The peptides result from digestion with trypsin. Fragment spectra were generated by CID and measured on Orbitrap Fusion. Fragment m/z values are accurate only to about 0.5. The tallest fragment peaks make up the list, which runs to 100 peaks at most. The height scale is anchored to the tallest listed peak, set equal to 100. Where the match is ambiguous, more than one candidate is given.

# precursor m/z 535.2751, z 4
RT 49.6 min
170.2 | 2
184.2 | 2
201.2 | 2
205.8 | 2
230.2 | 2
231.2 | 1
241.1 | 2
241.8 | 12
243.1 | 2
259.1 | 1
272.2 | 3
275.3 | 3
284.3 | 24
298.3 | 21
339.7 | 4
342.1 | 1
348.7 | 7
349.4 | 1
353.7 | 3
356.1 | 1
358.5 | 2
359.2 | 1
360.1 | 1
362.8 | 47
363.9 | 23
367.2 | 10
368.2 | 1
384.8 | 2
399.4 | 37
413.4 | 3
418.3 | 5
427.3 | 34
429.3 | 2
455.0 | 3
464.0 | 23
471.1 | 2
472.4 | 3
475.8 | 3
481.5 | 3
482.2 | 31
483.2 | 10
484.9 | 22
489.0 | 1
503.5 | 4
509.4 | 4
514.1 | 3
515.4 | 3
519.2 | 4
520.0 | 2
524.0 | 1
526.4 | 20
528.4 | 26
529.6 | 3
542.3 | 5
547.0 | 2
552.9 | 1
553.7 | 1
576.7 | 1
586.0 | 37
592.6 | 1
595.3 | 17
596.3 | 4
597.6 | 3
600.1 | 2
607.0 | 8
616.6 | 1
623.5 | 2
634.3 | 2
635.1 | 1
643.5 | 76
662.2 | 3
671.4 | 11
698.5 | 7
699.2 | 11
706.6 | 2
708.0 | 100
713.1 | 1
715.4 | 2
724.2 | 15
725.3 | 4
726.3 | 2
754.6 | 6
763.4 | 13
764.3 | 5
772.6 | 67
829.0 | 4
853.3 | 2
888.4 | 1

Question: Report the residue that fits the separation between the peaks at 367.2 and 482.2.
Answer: The gap is 115.0, which matches aspartate (D), residue mass 115.0.

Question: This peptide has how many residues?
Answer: It contains 14 residues.

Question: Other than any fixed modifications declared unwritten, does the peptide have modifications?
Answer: Yes, this peptide carries a TMT 6/10/11-plex tag on the N-terminus and a TMT 6/10/11-plex tag on K12.

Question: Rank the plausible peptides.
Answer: [+229.1629]-HDLEEDDEEAPK[+229.1629]PR
Certainty: 0.99

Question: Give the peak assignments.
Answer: 708.0 y10(2+), 643.5 y9(2+), 772.6 y11(2+), 362.8 b4(2+), 399.4 y5(2+), 586.0 y8(2+), 427.3 b5(2+), 482.2 b2, 528.4 y7(2+), 464.0 y6(2+), 484.9 b6(2+), 298.3 b3(2+), 595.3 b3, 724.2 b4, 763.4 y11-H2O(2+), 241.8 b2(2+), 671.4 b9(2+), 483.2 b2 13C, 367.2 b1, 607.0 b8(2+), 542.3 b7(2+), 829.0 y12(2+), 596.3 b3 13C, 725.3 b4 13C, 272.2 y2, 368.2 b1 13C

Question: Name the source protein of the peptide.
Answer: U3 small nucleolar RNA-associated protein 5 (PAPYR_4432, A0ABQ8UPP3), residues 754 to 767.

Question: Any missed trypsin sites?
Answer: Missed cleavages: none.